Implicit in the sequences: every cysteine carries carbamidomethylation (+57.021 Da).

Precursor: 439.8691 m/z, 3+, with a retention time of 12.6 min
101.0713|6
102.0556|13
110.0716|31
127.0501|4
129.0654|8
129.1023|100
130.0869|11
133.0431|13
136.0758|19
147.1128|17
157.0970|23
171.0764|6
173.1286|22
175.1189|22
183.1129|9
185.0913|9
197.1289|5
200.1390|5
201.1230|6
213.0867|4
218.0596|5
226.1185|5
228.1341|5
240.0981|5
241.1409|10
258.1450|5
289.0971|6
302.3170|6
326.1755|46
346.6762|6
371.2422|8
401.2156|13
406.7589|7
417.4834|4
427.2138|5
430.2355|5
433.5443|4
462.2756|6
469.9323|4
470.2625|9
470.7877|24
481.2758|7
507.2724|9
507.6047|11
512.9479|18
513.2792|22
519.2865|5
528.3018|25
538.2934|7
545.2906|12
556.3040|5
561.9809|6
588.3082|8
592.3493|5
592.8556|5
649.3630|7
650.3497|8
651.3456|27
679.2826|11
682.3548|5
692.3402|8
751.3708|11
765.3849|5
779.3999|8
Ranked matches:
#1 CGATVM(ox)HPATEK 0.90
PTMs: oxidation on M6
Formula: C53H88N16O19S2
Calculated monoisotopic mass: 1316.5853 Da
Error: +0.1 ppm
Explained intensity: 30%
Bonds covered: 5 of 11
Measured neutral mass: 1316.585 Da
Residues the ladder does not order: C1-G2, T4-M6, P8-E11
Identified fragments:
147.1128 → y1
545.2906 → y5
682.3548 → y6
218.0596 → b2
289.0971 → b3
129.1023 → y1-18
130.0869 → y1-17
258.1450 → y2-18
765.3849 → y7-64
133.0431 → a1
102.0556 → imm. E
110.0716 → imm. H

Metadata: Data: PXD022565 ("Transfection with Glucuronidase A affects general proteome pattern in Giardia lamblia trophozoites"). Origin (species): Giardia duodenalis assemblage B. The sample: strain: WBC6; material: trophozoites; genotype: wild type (untransfected); medium: modified TYI-S-33. Digestion of the proteins employed trypsin. Fragmentation by HCD; spectra measured on Q Exactive HF.